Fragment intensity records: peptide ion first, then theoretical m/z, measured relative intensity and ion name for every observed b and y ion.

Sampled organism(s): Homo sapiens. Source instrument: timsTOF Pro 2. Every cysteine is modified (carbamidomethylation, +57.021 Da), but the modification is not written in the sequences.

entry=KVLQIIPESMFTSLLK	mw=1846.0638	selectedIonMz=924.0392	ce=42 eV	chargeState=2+
ProductMz|intensity|Annotation
260.1969|586|y2
341.2547|287|b3
373.2809|368|y3
460.3130|736|y4
469.3133|954|b4
561.3607|678|y5
582.3973|931|b5
695.4814|540|b6
921.5768|310|b8
926.5016|609|y8
1139.6493|149|b10
1152.5969|1000|y10
1265.6810|241|y11
1378.7650|333|y12
1506.8236|138|y13
1619.9077|241|y14

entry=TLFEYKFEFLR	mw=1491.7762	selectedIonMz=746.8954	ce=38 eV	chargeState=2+
ProductMz|intensity|Annotation
362.2074|145|b3
435.2714|362|y3
491.2500|753|b4
564.3140|362|y4
654.3134|1000|b5
711.3824|1000|y5
839.4774|710|y6
929.4767|826|b7
1002.5407|174|y7
1058.5193|536|b8
1131.5834|507|y8
1205.5878|435|b9
1278.6517|985|y9

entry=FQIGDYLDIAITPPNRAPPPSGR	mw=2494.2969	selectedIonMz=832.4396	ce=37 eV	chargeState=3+
ProductMz|intensity|Annotation
276.1343|1000|b2
389.2183|191|b3
476.2596|318|y9(2+)
524.7859|545|y10(2+)
561.2667|191|b5
573.3123|473|y11(2+)
610.3307|400|y6
623.8362|418|y12(2+)
680.3782|182|y13(2+)
681.3679|118|y7
715.8968|273|y14(2+)
724.3301|200|b6
772.4388|354|y15(2+)
829.9523|945|y16(2+)
886.4943|646|y17(2+)
907.9754|563|b16(2+)
968.0260|482|y18(2+)
1025.5394|436|y19(2+)
1040.5468|236|b19(2+)
1048.5647|100|y10
1054.0502|655|y20(2+)
1065.5251|91|b9
1089.0731|218|b20(2+)
1110.5922|882|y21(2+)
1136.5623|582|b10
1145.6174|400|y11
1359.7491|91|y13

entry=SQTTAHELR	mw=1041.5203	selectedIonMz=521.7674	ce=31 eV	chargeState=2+
ProductMz|intensity|Annotation
288.2030|539|y2
317.1456|833|b3
417.2456|559|y3
554.3045|235|y4
625.3416|98|y5
726.3893|118|y6
827.4370|1000|y7

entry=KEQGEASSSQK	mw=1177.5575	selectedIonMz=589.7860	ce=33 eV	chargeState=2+
ProductMz|intensity|Annotation
275.1714|1000|y2
362.2034|326|y3
449.2354|478|y4
572.2675|402|b5
904.4007|348|b9
921.4272|283|y9

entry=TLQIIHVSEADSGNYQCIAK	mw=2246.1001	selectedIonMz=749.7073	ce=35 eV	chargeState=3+
ProductMz|intensity|Annotation
343.1976|273|b3
353.7159|857|b6(2+)
456.2816|143|b4
477.2291|377|y8(2+)
491.2646|286|y4
569.3657|286|b5
619.3232|740|y5
647.8355|532|b12(2+)
706.4246|792|b6
782.3865|610|y6
805.4930|493|b7
839.8781|1000|y15(2+)
896.4202|455|y16(2+)
953.4509|624|y8
1016.9915|857|y18(2+)
1021.5677|143|b9
1040.4829|545|y9
1092.6047|143|b10
1155.5099|506|y10
1351.6852|364|b13
1355.5896|143|y12
1442.6216|416|y13

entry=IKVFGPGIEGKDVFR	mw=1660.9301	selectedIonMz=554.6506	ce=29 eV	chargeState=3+
ProductMz|intensity|Annotation
322.1874|345|y2
332.6925|352|y5(2+)
341.2547|493|b3
421.2558|662|y3
482.2665|401|y8(2+)
510.7773|289|y9(2+)
536.2827|563|y4
559.3036|528|y10(2+)
587.8144|1000|y11(2+)
661.3486|366|y12(2+)
699.4188|514|b7
710.8828|345|y13(2+)
721.3992|394|y6
774.9303|535|y14(2+)
850.4418|92|y7
963.5258|282|y8
1020.5472|282|y9
1117.6000|155|y10
1174.6215|77|y11

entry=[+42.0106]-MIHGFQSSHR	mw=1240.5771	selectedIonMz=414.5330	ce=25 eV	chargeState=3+
ProductMz|intensity|Annotation
399.2099|267|y3
409.6988|555|y7(2+)
424.2013|1000|b3
478.2283|396|y8(2+)
481.2228|228|b4
486.2419|970|y4
614.3005|931|y5
628.2912|782|b5
818.3904|99|y7

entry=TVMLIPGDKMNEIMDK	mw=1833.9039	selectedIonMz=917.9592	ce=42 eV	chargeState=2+
ProductMz|intensity|Annotation
332.1638|710|b3
445.2479|1000|b4
506.2643|490|y4
558.3320|550|b5
1008.4853|570|y8
1277.5864|620|y11
1390.6705|210|y12
1503.7545|460|y13
1634.7950|430|y14

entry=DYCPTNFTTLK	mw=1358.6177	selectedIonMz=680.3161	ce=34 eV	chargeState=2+
ProductMz|intensity|Annotation
439.1282|1000|b3
462.2922|465|y4
824.4512|774|y7
921.5040|578|y8
1081.5347|366|y9